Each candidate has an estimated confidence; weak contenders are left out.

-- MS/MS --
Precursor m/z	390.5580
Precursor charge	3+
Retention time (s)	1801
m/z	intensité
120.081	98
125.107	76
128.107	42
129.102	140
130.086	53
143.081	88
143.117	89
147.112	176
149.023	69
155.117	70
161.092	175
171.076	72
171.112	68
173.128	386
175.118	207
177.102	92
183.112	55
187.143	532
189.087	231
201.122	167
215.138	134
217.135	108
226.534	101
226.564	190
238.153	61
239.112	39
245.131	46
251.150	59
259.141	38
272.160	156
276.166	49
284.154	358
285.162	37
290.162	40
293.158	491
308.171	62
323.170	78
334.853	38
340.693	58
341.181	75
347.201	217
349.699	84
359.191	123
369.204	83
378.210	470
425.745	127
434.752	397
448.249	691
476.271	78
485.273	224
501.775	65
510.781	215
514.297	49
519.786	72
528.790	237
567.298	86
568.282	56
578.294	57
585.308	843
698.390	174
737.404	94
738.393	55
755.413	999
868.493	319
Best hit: LSTLGLHTATR
Estimated probability: 99%
Elemental formula: C50H88N16O16
Calculated monoisotopic mass: 1168.6564 Da
Error: -3.6 ppm
Source protein: Glycosyltransferase (Ferpe_0502, H9UAU7)
Protein positions: 305-315
Assignments:
- y1 +R, 175.118
- y2 +T, 276.166
- y3 +A, 347.201
- y4 +T, 448.249
- y5 +H, 585.308
- y5^2, 293.158
- y6 +L, 698.390
- y6^2, 349.699
- y7 +G, 755.413
- y7^2, 378.210
- y8 +L, 868.493
- y8^2, 434.752
- y9^2 +T, 485.273
- y10^2 +S, 528.790
- b2 +LS, 201.122
- y2-17, 259.141
- y5-18, 567.298
- y5-17, 568.282
- y5-18^2, 284.154
- y6-18^2, 340.693
- y7-18, 737.404
- y7-17, 738.393
- y7-18^2, 369.204
- y8-18^2, 425.745
- y9-18^2, 476.271
- y10-18^2, 519.786
- b2-18, 183.112
- a2, 173.128
- internal LG-28, 143.117
- internal ST-28, 161.092
- internal ST-18, 171.076
- internal LG, 171.112
- internal TL-28, 187.143
- internal ST, 189.087
- internal TL, 215.138
- internal HT, 239.112
- internal LH, 251.150
- internal TLG, 272.160
- internal GLH, 308.171
- internal STLG, 359.191

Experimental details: Sample from Fervidobacterium pennivorans DSM 9078. Recorded for this sample: strain: DSM 9078; genome: CP003260. The protein sample was treated with trypsin for digestion. The spectra were recorded on Orbitrap Exploris 480.